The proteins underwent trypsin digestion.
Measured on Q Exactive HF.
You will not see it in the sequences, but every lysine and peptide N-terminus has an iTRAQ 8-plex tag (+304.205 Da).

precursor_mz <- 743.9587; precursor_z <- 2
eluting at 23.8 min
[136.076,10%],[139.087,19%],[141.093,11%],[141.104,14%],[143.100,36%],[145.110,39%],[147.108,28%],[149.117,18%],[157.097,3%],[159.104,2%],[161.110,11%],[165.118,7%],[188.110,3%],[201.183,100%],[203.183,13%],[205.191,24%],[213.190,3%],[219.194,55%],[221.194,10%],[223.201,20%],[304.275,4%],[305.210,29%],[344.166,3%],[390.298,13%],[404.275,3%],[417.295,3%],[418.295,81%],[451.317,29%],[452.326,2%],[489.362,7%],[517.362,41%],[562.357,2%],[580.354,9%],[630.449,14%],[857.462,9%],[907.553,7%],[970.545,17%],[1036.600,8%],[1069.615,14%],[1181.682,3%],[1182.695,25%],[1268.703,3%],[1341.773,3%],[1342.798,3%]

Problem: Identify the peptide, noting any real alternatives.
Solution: LVLNYEK - 99%

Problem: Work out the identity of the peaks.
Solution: Y immonium 136.076, cleaved tag 305.210, a1 390.298, b1 418.295, y1 451.317, a2 489.362, b2 517.362, y2 580.354, b3 630.449, y4 857.462, b5 907.553, y5 970.545, b6 1036.600, y6 1069.615

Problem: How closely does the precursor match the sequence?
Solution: The error is +0.8 ppm, given a calculated m/z of 743.9581.

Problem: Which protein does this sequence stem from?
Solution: ATPase H+ transporting accessory protein 1a (A0A3Q1G0J0), residues 292 to 298.

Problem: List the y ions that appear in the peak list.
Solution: y1, y2, y4, y5 and y6.

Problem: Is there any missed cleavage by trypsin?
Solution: No missed sites.